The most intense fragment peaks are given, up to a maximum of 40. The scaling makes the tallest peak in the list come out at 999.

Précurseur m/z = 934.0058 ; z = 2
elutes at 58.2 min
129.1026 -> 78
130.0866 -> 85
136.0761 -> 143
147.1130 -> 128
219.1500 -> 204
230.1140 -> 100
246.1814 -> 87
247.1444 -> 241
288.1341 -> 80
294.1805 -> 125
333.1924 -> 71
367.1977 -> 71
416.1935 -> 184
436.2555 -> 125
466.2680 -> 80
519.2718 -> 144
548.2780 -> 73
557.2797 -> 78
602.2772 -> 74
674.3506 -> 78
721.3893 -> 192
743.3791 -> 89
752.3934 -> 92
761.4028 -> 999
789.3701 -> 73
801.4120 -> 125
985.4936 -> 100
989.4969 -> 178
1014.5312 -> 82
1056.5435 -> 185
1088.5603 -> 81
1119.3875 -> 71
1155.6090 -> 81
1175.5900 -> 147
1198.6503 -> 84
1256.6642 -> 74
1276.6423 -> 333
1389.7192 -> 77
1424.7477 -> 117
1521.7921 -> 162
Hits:
1. VFVPPATVATYPNTYVK [99%]
Calculated monoisotopic mass: 1865.9927 Da
Precursor mass error: +2.3 ppm
Explained intensity: 58%
Cleavages seen: 10 of 16
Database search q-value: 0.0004
Precursor neutral mass: 1865.997 Da
Residues whose order the peaks leave open: V1-F2, P5-A6, T10-Y11, P12-Y15
Peak assignments: 129.1026 -> y1-H2O | 130.0866 -> y1-NH3 | 136.0761 -> Y immonium | 147.1130 -> y1 | 219.1500 -> a2 | 246.1814 -> y2 | 247.1444 -> b2 | 294.1805 -> int VPP | 367.1977 -> int PPAT | 466.2680 -> int PPATV | 721.3893 -> y6 | 752.3934 -> y14-H2O++ | 761.4028 -> y14++ | 985.4936 -> y8 | 1056.5435 -> y9 | 1155.6090 -> y10 | 1256.6642 -> y11 | 1424.7477 -> y13 | 1521.7921 -> y14

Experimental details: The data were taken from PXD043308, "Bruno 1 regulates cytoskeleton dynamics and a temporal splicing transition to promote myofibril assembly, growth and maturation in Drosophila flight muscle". Species sampled: Drosophila melanogaster. Experimental condition: material: flight muscle. Digestion of the proteins employed trypsin. Peptides were fragmented with HCD and the spectra were recorded on Q Exactive HF.